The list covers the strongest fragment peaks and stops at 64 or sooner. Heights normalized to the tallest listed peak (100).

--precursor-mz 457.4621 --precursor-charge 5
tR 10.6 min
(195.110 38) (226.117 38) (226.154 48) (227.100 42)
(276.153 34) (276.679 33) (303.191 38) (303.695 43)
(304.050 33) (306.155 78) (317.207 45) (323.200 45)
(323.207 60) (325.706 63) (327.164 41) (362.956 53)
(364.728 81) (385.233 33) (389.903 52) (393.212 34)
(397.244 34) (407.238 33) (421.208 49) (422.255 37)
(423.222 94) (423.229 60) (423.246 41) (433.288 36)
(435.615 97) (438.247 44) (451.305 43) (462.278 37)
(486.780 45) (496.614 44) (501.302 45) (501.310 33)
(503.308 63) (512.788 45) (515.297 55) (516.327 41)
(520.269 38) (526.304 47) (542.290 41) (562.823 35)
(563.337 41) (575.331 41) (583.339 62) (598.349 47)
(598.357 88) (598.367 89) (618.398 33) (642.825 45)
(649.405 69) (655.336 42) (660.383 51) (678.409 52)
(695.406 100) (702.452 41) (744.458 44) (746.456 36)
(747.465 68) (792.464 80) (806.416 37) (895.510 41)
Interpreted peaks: 276.15 is y2, 501.30 is y4, 598.36 is y5, 695.41 is y6, 792.46 is y7, 423.22 is b4, 520.27 is b5
Top candidate: VPEPPPEPPKKTPPPPPPKKE, strong
Modifications: none; Formula: C108H171N25O29; Theoretical neutral mass: 2282.2675 Da; Mass error: +2.9 ppm; Explained intensity: 15%; Source protein: Ryanodine receptor 1 (Ryr1, E9PZQ0); Organism: Mus musculus; Order not fixed by the main ion series: V1-P4, P6-P14, P18-K19, K20-E21

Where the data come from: The sample is from Mus musculus. Conditions of this sample: material: muscle; extract: endogenous peptide extract. The experiment did not involve protease digestion of the sample. The instrument in this experiment was timsTOF HT.